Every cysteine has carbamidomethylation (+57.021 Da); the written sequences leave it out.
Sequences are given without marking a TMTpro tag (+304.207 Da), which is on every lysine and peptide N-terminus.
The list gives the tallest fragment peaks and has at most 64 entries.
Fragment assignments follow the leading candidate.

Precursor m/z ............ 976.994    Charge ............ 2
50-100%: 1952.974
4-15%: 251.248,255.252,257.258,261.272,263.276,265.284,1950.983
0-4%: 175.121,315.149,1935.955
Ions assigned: 175.121 -> y1, 1952.974 -> parent
Call: DGGDIINALCFSPNR 60%; anything else 40%

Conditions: The sample was obtained from Cricetulus griseus. Conditions of this sample: run type: fraction series; strain: CHO-K1 GS; material: cells; extract: tryptic peptides, high pH reversed-phase fraction; fraction: fraction 3. enzyme=trypsin. Acquisition was done on timsTOF Pro.